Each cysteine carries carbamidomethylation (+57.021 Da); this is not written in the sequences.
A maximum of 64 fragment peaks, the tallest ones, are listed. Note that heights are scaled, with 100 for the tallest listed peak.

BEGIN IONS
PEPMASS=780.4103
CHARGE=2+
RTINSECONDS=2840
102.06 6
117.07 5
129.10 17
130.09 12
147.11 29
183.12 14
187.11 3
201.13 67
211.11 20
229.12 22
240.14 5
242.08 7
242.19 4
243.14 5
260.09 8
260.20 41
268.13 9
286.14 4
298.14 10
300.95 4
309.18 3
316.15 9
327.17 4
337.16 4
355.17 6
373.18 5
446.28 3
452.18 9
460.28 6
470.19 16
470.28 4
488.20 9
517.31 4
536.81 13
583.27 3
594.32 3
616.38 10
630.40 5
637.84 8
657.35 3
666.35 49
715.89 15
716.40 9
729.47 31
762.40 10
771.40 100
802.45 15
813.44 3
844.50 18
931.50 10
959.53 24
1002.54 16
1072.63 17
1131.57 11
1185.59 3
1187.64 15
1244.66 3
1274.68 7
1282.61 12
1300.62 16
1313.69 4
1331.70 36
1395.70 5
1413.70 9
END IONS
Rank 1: EVGSDLDDIRAELK
Conf.: very high
Modifications: none; Chemical formula: C65H110N18O26; Theoretical neutral mass: 1558.7839 Da; Share of listed intensity explained: 81%; Backbone bonds with an ion: 12 of 13; Source protein: YtxH domain-containing protein (RAK27_06805, A0AAW9K207); Neutral mass: 1558.806 Da; Residues the ladder does not order: A11-E12
Fragment assignments: 147.11 y1; 260.20 y2; 460.28 y4; 616.38 y5; 729.47 y6; 844.50 y7; 959.53 y8; 536.81 y9²⁺; 1187.64 y10; 594.32 y10²⁺; 1274.68 y11; 637.84 y11²⁺; 1331.70 y12; 666.35 y12²⁺; 715.89 y13²⁺; 229.12 b2; 286.14 b3; 373.18 b4; 488.20 b5; 1300.62 b12; 1413.70 b13; 129.10 y1-H2O; 130.09 y1-NH3; 242.19 y2-H2O; 1313.69 y12-H2O; 657.35 y12-H2O²⁺; 211.11 b2-H2O; 268.13 b3-H2O; 355.17 b4-H2O; 470.19 b5-H2O; 1282.61 b12-H2O; 1395.70 b13-H2O; 102.06 a1; 201.13 a2; 771.40 precursor-H2O²⁺; 242.08 int. GSD-H2O; 243.14 int. EL; 260.09 int. GSD; 298.14 int. SDL-H2O; 316.15 int. SDL; 470.28 int. IRAE

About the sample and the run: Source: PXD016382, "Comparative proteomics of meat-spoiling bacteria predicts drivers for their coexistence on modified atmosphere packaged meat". The enzyme used for digestion was trypsin. Acquisition details: instrument Q Exactive HF-X, fragmentation HCD.